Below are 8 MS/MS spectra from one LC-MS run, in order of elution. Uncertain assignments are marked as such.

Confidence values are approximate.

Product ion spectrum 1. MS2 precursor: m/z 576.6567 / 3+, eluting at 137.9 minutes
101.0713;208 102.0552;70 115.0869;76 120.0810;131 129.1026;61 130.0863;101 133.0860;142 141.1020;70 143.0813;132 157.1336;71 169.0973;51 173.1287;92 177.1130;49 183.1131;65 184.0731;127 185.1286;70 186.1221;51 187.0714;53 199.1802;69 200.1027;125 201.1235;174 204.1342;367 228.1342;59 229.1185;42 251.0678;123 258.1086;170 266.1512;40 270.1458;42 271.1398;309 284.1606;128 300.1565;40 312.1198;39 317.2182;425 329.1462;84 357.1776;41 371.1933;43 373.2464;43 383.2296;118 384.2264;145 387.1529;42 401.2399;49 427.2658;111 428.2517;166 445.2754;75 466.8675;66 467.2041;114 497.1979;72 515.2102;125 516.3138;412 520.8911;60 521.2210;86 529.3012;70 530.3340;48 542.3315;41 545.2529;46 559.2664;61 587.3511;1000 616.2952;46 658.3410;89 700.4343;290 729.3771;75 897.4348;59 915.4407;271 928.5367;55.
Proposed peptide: no peptide assigned

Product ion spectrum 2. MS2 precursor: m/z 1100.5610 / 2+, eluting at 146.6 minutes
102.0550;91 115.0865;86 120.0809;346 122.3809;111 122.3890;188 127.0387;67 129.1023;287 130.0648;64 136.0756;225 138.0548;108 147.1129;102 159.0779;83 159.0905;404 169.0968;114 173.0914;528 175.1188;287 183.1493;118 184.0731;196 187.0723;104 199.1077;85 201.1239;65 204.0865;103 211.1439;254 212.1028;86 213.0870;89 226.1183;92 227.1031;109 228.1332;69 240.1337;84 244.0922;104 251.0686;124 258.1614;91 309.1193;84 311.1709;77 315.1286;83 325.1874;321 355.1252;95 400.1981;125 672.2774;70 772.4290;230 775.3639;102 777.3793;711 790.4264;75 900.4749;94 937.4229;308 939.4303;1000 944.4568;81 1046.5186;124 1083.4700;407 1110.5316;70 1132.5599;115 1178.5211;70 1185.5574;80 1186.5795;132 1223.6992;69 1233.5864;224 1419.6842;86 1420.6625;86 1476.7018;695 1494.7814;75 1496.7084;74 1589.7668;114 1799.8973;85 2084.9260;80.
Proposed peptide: WVNPLIGWTSTGDALENVAR as its M+1 isotope - fairly high
Explained peaks:
102.0550;91[E immonium] 115.0865;86[?] 120.0809;346[?] 122.3809;111[?] 122.3890;188[?] 127.0387;67[?] 129.1023;287[?] 130.0648;64[?] 136.0756;225[?] 138.0548;108[?] 147.1129;102[?] 159.0779;83[?] 159.0905;404[W immonium] 169.0968;114[?] 173.0914;528[?] 175.1188;287[y1] 183.1493;118[?] 184.0731;196[?] 187.0723;104[?] 199.1077;85[?] 201.1239;65[?] 204.0865;103[?] 211.1439;254[?] 212.1028;86[?] 213.0870;89[?] 226.1183;92[?] 227.1031;109[?] 228.1332;69[?] 240.1337;84[?] 244.0922;104[int GDA] 251.0686;124[?] 258.1614;91[a2] 309.1193;84[?] 311.1709;77[int VNP] 315.1286;83[?] 325.1874;321[int NPL] 355.1252;95[?] 400.1981;125[b3] 672.2774;70[?] 772.4290;230[y7] 775.3639;102[?] 777.3793;711[?] 790.4264;75[?] 900.4749;94[y17^2] 937.4229;308[?] 939.4303;1000[?] 944.4568;81[?] 1046.5186;124[?] 1083.4700;407[?] 1110.5316;70[?] 1132.5599;115[y11] 1178.5211;70[?] 1185.5574;80[?] 1186.5795;132[?] 1223.6992;69[?] 1233.5864;224[y12] 1419.6842;86[y13] 1420.6625;86[?] 1476.7018;695[y14] 1494.7814;75[?] 1496.7084;74[?] 1589.7668;114[y15] 1799.8973;85[y17] 2084.9260;80[?].

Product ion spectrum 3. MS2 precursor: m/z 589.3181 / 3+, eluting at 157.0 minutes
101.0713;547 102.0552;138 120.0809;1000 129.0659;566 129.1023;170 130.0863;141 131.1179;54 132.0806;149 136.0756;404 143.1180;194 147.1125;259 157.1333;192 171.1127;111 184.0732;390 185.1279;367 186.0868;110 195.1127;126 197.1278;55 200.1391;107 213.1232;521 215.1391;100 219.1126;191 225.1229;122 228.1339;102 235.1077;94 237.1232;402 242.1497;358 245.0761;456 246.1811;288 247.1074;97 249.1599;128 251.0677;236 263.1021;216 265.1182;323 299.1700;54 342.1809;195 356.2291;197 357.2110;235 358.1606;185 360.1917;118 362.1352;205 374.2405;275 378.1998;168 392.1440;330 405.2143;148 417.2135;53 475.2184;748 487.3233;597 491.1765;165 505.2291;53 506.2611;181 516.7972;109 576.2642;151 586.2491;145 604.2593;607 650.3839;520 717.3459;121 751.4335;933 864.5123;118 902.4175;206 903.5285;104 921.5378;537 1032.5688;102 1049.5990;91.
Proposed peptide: VTVM[Oxidation]VFSGGAWQLLGGK - very low; QILQTM[Oxidation]SRRIMQNK as its M+3 isotope - very low
The evidence is split between these peptides.
Explained peaks (top candidate):
101.0713;547[Q immonium] 102.0552;138[?] 120.0809;1000[F immonium] 129.0659;566[?] 129.1023;170[y1-H2O] 130.0863;141[y1-NH3] 131.1179;54[?] 132.0806;149[?] 136.0756;404[?] 143.1180;194[?] 147.1125;259[y1] 157.1333;192[?] 171.1127;111[?] 184.0732;390[?] 185.1279;367[?] 186.0868;110[?] 195.1127;126[?] 197.1278;55[?] 200.1391;107[?] 213.1232;521[?] 215.1391;100[?] 219.1126;191[?] 225.1229;122[?] 228.1339;102[?] 235.1077;94[?] 237.1232;402[?] 242.1497;358[?] 245.0761;456[?] 246.1811;288[?] 247.1074;97[?] 249.1599;128[?] 251.0677;236[?] 263.1021;216[?] 265.1182;323[?] 299.1700;54[?] 342.1809;195[?] 356.2291;197[y4-H2O] 357.2110;235[y4-NH3] 358.1606;185[?] 360.1917;118[?] 362.1352;205[?] 374.2405;275[y4] 378.1998;168[?] 392.1440;330[?] 405.2143;148[?] 417.2135;53[?] 475.2184;748[?] 487.3233;597[y5] 491.1765;165[?] 505.2291;53[?] 506.2611;181[?] 516.7972;109[?] 576.2642;151[?] 586.2491;145[?] 604.2593;607[?] 650.3839;520[?] 717.3459;121[?] 751.4335;933[?] 864.5123;118[?] 902.4175;206[?] 903.5285;104[?] 921.5378;537[?] 1032.5688;102[?] 1049.5990;91[?].

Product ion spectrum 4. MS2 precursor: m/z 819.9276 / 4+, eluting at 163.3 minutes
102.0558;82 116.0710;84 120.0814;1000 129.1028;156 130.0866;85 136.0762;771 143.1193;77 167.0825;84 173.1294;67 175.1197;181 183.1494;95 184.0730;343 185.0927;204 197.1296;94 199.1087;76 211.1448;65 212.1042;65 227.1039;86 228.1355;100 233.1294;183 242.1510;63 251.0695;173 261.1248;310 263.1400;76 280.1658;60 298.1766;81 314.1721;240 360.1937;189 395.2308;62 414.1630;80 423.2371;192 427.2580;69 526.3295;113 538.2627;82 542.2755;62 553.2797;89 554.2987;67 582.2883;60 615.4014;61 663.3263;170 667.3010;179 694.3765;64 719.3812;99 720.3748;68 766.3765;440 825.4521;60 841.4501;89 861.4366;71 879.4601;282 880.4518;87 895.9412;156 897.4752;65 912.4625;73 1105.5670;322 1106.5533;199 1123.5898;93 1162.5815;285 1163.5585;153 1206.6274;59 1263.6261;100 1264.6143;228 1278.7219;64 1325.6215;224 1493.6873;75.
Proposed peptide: VDVLVNNAAVQYVVPSITETGPEIVEDTFR as its M+2 isotope - fairly high; VDVLVNN[Deamidated]AAVQYVVPSITETGPEIVEDTFR as its M+1 isotope - very low; VDVLVN[Deamidated]NAAVQYVVPSITETGPEIVEDTFR as its M+1 isotope - very low
Deamidation and a 13C precursor both add about 1 Da.
Explained peaks (top candidate):
102.0558;82[E immonium] 116.0710;84[?] 120.0814;1000[F immonium] 129.1028;156[?] 130.0866;85[?] 136.0762;771[Y immonium] 143.1193;77[?] 167.0825;84[int PS-H2O] 173.1294;67[?] 175.1197;181[y1] 183.1494;95[?] 184.0730;343[?] 185.0927;204[int PS] 197.1296;94[int VP] 199.1087;76[int PE-CO] 211.1448;65[?] 212.1042;65[?] 227.1039;86[int PE] 228.1355;100[int VQ] 233.1294;183[?] 242.1510;63[int AAV] 251.0695;173[?] 261.1248;310[y4-NH3^2] 263.1400;76[int YV] 280.1658;60[int PSI-H2O] 298.1766;81[int PSI] 314.1721;240[b3] 360.1937;189[?] 395.2308;62[?] 414.1630;80[?] 423.2371;192[y3] 427.2580;69[b4] 526.3295;113[b5] 538.2627;82[y4] 542.2755;62[?] 553.2797;89[y9^2] 554.2987;67[?] 582.2883;60[?] 615.4014;61[?] 663.3263;170[?] 667.3010;179[y5] 694.3765;64[?] 719.3812;99[?] 720.3748;68[?] 766.3765;440[y6] 825.4521;60[b8] 841.4501;89[?] 861.4366;71[y7-H2O] 879.4601;282[y7] 880.4518;87[?] 895.9412;156[y16^2] 897.4752;65[?] 912.4625;73[?] 1105.5670;322[y9] 1106.5533;199[?] 1123.5898;93[?] 1162.5815;285[y10] 1163.5585;153[?] 1206.6274;59[?] 1263.6261;100[y11] 1264.6143;228[?] 1278.7219;64[?] 1325.6215;224[?] 1493.6873;75[y13].

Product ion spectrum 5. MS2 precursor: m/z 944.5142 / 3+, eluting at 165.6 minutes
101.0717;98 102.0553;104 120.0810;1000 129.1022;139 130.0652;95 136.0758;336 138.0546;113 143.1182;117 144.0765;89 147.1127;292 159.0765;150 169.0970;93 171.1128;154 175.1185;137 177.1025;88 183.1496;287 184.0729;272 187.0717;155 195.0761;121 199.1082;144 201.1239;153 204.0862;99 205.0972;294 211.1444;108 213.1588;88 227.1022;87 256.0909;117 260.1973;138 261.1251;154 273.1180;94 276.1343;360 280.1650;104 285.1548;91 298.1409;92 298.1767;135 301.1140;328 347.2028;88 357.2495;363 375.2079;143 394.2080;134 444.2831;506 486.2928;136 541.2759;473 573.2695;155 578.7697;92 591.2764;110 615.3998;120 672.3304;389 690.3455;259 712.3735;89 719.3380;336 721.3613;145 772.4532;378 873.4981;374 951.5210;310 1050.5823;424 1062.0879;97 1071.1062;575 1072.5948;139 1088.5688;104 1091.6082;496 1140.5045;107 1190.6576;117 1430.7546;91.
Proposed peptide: GFAVDTVPPAQFPTVLVFATGTGISPIK as its M+1 isotope - fairly high
Explained peaks:
101.0717;98[Q immonium] 102.0553;104[?] 120.0810;1000[F immonium] 129.1022;139[y1-H2O] 130.0652;95[?] 136.0758;336[?] 138.0546;113[?] 143.1182;117[int AV-CO] 144.0765;89[?] 147.1127;292[y1] 159.0765;150[int TG] 169.0970;93[int PA] 171.1128;154[int AV] 175.1185;137[?] 177.1025;88[a2] 183.1496;287[int PI-CO] 184.0729;272[?] 187.0717;155[?] 195.0761;121[?] 199.1082;144[int PT] 201.1239;153[int TV] 204.0862;99[?] 205.0972;294[b2] 211.1444;108[int PI] 213.1588;88[int VL] 227.1022;87[?] 256.0909;117[?] 260.1973;138[y2] 261.1251;154[?] 273.1180;94[?] 276.1343;360[b3] 280.1650;104[int TVP-H2O] 285.1548;91[?] 298.1409;92[?] 298.1767;135[int TVP] 301.1140;328[?] 347.2028;88[?] 357.2495;363[y3] 375.2079;143[?] 394.2080;134[int PPAQ] 444.2831;506[y4] 486.2928;136[?] 541.2759;473[int PPAQF] 573.2695;155[b6-H2O] 578.7697;92[?] 591.2764;110[b6] 615.3998;120[?] 672.3304;389[b7-H2O] 690.3455;259[b7] 712.3735;89[?] 719.3380;336[?] 721.3613;145[?] 772.4532;378[y8] 873.4981;374[y9] 951.5210;310[?] 1050.5823;424[?] 1062.0879;97[y21-H2O^2] 1071.1062;575[y21^2] 1072.5948;139[?] 1088.5688;104[?] 1091.6082;496[y11] 1140.5045;107[?] 1190.6576;117[?] 1430.7546;91[?].

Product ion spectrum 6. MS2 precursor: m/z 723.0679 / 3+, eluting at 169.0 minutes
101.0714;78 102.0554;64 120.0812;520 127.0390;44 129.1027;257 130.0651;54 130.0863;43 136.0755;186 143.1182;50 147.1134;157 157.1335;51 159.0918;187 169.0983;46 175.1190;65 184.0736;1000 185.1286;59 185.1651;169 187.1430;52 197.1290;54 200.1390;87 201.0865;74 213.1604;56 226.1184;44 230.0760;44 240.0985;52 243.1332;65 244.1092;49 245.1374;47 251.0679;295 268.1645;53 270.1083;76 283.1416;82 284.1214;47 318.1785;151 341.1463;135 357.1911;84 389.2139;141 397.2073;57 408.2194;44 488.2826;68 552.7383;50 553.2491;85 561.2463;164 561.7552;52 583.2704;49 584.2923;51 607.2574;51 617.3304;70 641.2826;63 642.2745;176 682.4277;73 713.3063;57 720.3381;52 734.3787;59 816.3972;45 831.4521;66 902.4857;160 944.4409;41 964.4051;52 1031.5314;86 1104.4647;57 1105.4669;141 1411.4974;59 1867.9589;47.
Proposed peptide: VLGWLLPGDALEATLEVAGNK as its M+1 isotope - high
Explained peaks:
101.0714;78[?] 102.0554;64[E immonium] 120.0812;520[?] 127.0390;44[?] 129.1027;257[y1-H2O] 130.0651;54[?] 130.0863;43[y1-NH3] 136.0755;186[?] 143.1182;50[?] 147.1134;157[y1] 157.1335;51[?] 159.0918;187[W immonium] 169.0983;46[?] 175.1190;65[?] 184.0736;1000[?] 185.1286;59[?] 185.1651;169[a2] 187.1430;52[?] 197.1290;54[?] 200.1390;87[?] 201.0865;74[?] 213.1604;56[b2] 226.1184;44[?] 230.0760;44[?] 240.0985;52[?] 243.1332;65[?] 244.1092;49[?] 245.1374;47[?] 251.0679;295[?] 268.1645;53[int LPG] 270.1083;76[int PGD] 283.1416;82[?] 284.1214;47[?] 318.1785;151[y3] 341.1463;135[int PGDA] 357.1911;84[y7-NH3^2] 389.2139;141[y4] 397.2073;57[?] 408.2194;44[?] 488.2826;68[y5] 552.7383;50[?] 553.2491;85[?] 561.2463;164[?] 561.7552;52[?] 583.2704;49[int PGDALE] 584.2923;51[?] 607.2574;51[?] 617.3304;70[y6] 641.2826;63[?] 642.2745;176[?] 682.4277;73[b6] 713.3063;57[?] 720.3381;52[?] 734.3787;59[y15-NH3^2] 816.3972;45[?] 831.4521;66[y8] 902.4857;160[y9] 944.4409;41[?] 964.4051;52[?] 1031.5314;86[y10] 1104.4647;57[?] 1105.4669;141[?] 1411.4974;59[?] 1867.9589;47[?].

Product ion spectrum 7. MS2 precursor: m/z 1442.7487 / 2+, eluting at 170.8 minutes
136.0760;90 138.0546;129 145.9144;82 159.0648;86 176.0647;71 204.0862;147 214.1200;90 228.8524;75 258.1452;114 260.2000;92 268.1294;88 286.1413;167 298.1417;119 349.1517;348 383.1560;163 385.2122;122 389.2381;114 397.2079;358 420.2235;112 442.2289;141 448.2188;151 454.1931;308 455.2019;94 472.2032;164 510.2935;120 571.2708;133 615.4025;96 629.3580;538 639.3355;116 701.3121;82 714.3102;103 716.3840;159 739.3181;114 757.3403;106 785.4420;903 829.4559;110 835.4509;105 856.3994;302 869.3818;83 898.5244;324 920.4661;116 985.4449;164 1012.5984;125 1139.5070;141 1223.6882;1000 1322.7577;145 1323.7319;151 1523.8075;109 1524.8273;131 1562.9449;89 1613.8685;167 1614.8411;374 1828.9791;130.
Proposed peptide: EGVDAVEGVEATIYQVPDILPAEVLEK as its M+1 isotope - fairly high
Explained peaks:
136.0760;90[Y immonium] 138.0546;129[?] 145.9144;82[?] 159.0648;86[?] 176.0647;71[?] 204.0862;147[?] 214.1200;90[?] 228.8524;75[?] 258.1452;114[a3] 260.2000;92[?] 268.1294;88[b3-H2O] 286.1413;167[b3] 298.1417;119[int PAE] 349.1517;348[?] 383.1560;163[b4-H2O] 385.2122;122[?] 389.2381;114[y3] 397.2079;358[int PAEV] 420.2235;112[?] 442.2289;141[?] 448.2188;151[?] 454.1931;308[b5-H2O] 455.2019;94[?] 472.2032;164[b5] 510.2935;120[int PAEVL] 571.2708;133[b6] 615.4025;96[?] 629.3580;538[?] 639.3355;116[int PAEVLE] 701.3121;82[?] 714.3102;103[?] 716.3840;159[?] 739.3181;114[b8-H2O] 757.3403;106[b8] 785.4420;903[y7] 829.4559;110[?] 835.4509;105[?] 856.3994;302[b9] 869.3818;83[?] 898.5244;324[y8] 920.4661;116[?] 985.4449;164[b10] 1012.5984;125[?] 1139.5070;141[b12-H2O] 1223.6882;1000[y11] 1322.7577;145[y12] 1323.7319;151[?] 1523.8075;109[?] 1524.8273;131[?] 1562.9449;89[?] 1613.8685;167[y14] 1614.8411;374[?] 1828.9791;130[?].

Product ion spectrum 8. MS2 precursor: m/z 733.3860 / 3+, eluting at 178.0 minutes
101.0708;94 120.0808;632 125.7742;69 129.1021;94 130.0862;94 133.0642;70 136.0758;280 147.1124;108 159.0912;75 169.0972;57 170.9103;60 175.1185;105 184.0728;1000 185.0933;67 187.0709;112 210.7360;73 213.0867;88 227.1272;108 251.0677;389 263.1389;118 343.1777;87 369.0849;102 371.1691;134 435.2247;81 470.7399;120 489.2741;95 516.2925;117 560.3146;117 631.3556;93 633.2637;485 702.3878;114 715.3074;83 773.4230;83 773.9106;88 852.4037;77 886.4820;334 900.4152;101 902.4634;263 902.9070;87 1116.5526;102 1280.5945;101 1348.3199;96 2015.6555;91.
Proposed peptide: QAEADAAVLAELLEAAAASVQR as its M+1 isotope - fairly high
Explained peaks:
101.0708;94[a1] 120.0808;632[?] 125.7742;69[?] 129.1021;94[?] 130.0862;94[?] 133.0642;70[?] 136.0758;280[?] 147.1124;108[?] 159.0912;75[?] 169.0972;57[?] 170.9103;60[?] 175.1185;105[y1] 184.0728;1000[?] 185.0933;67[?] 187.0709;112[?] 210.7360;73[?] 213.0867;88[?] 227.1272;108[?] 251.0677;389[?] 263.1389;118[?] 343.1777;87[?] 369.0849;102[?] 371.1691;134[?] 435.2247;81[?] 470.7399;120[?] 489.2741;95[y4] 516.2925;117[?] 560.3146;117[y5] 631.3556;93[y6] 633.2637;485[?] 702.3878;114[y7] 715.3074;83[?] 773.4230;83[y8] 773.9106;88[?] 852.4037;77[b9-NH3] 886.4820;334[?] 900.4152;101[?] 902.4634;263[y9] 902.9070;87[?] 1116.5526;102[?] 1280.5945;101[?] 1348.3199;96[?] 2015.6555;91[?].

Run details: Sample organism: Chlorella vulgaris. Sample conditions: material: whole cells; treatment: spark discharge; extract: pellet; time: directly processed. enzyme=trypsin. Measured on Q Exactive (HCD).